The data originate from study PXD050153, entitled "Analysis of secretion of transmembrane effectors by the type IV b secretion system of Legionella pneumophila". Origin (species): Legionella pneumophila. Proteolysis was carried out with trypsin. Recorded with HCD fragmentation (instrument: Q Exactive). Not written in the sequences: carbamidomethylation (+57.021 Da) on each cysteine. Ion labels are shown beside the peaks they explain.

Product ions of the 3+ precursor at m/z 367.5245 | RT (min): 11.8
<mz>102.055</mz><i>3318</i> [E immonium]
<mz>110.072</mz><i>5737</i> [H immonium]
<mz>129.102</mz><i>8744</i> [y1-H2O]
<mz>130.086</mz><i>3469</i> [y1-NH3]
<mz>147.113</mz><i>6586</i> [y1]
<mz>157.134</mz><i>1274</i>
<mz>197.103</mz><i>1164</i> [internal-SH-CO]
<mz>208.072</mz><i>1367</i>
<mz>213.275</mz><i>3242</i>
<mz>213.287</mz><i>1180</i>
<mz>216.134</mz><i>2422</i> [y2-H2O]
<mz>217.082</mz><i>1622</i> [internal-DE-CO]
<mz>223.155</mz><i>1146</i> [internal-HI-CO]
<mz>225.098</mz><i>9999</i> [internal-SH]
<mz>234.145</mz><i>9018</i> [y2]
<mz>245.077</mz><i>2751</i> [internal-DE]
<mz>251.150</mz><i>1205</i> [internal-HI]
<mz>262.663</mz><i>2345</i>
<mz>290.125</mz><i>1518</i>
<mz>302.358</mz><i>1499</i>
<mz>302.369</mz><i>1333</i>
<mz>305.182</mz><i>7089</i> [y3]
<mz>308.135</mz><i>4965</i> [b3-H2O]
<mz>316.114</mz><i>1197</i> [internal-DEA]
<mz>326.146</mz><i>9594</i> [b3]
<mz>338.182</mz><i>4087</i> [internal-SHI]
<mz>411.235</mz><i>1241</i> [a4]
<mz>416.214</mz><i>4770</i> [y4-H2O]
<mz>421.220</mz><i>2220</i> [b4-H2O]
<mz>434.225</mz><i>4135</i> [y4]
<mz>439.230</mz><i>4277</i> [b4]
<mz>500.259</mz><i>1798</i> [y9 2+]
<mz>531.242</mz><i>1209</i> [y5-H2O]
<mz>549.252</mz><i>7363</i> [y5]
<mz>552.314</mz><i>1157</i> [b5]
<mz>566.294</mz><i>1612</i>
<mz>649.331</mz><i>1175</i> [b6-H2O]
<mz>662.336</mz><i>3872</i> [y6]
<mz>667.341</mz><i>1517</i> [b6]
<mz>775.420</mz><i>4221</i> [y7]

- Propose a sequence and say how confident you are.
  TSHILDEASK
Confidence: 99%